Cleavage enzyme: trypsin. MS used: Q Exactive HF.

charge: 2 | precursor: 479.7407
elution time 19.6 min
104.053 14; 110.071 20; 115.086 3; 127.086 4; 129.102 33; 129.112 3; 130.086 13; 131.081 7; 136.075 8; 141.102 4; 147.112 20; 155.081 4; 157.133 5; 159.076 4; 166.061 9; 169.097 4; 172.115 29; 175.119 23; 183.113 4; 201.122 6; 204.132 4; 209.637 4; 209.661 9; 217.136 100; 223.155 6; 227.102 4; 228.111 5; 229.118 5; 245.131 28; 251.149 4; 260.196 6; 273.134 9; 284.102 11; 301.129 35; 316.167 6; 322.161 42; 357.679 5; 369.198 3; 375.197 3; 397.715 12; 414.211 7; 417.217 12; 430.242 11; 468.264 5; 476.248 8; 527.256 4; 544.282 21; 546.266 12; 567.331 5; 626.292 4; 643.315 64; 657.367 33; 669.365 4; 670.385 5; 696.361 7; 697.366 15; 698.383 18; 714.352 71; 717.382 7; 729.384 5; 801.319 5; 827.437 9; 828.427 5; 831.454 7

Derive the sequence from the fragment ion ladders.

Precursor at m/z 479.7407 and 2+, hence neutral mass 957.467 Da.

y ladder, starting at 19.018 for water plus a proton, read from the C-terminus:
y1 175.119: +156.101 = R
y3 417.217: +242.098 = perhaps N + Q (order unknown)
y4 546.266: +129.049 = E
y5 643.315: +97.049 = P
y6 714.352: +71.037 = A
y7 827.437: +113.085 = L/I
Between the last y ion and the whole peptide (MH+): 131.04 = M

b series, N-terminal residue first, counted from a proton (1.007):
b2 245.131: +244.124 = perhaps F + P, or L/I + M (order unknown)
b3 316.167: +71.036 = A

The steps fix MLAPE{242.098}R, where a mass stands for residues that they leave open. L stands for leucine or isoleucine, which have the same mass.

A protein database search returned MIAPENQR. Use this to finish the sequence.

Gap 242.098 -> NQ (242.102)
Calculated mass 957.470 Da; observed 957.467 Da.

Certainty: secure, 99%
Interpreted peaks:
M immonium: 104.053
R immonium: 129.112
internal AP-CO: 141.102
internal AP: 169.097
y1: 175.119
a2: 217.136
internal PE: 227.102
b2: 245.131
b3: 316.167
y5 2+: 322.161
y6 2+: 357.679
y3: 417.217
y4: 546.266
y5-NH3: 626.292
y5: 643.315
y6: 714.352
y7: 827.437